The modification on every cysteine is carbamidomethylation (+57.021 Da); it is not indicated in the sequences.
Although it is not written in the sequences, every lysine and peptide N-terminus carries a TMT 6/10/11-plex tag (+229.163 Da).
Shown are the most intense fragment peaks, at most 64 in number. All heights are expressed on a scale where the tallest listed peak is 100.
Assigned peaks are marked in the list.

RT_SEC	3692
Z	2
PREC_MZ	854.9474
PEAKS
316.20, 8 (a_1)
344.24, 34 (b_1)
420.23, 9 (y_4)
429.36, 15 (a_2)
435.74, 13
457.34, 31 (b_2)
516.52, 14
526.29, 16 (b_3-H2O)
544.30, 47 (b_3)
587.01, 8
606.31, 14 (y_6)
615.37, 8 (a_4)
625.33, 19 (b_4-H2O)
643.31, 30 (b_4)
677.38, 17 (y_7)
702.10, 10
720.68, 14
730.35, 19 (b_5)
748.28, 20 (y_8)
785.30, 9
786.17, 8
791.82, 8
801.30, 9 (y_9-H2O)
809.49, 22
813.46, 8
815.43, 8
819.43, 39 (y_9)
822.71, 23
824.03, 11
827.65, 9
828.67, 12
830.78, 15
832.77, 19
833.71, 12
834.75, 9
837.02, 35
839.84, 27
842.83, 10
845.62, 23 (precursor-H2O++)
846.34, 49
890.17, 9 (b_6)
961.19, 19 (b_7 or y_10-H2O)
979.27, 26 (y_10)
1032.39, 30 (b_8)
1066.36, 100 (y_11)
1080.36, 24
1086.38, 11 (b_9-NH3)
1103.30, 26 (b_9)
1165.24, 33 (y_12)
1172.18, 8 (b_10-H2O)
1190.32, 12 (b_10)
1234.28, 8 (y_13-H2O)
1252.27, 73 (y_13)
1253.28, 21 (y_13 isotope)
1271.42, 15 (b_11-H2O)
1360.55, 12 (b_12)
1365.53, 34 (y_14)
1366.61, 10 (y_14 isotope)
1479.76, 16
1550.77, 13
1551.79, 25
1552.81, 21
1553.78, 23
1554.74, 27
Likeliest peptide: NLSVSCAAASVASSR - secure, 99%
PTMs: only the fixed ones
Chemical formula: C66[13C]4H122N21[15N]O25S
Calculated monoisotopic mass: 1707.8777 Da
Backbone bonds with an ion: 12 of 14
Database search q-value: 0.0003
Protein's organism: Homo sapiens
Stretches of unproven order: S13-R15

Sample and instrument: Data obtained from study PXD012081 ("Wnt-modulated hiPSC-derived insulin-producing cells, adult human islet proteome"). Species of origin: Homo sapiens. Sample conditions: run type: fraction series; material: hiPSC-derived pancreatic endocrine cells and adult pancreatic islets (mixed in TMT pool); extract: basic pH reversed-phase peptide fraction. Proteins were proteolysed with trypsin. MS2 spectra: CID, acquired on Orbitrap Fusion. Expect fragment mass errors of up to 0.5 m/z.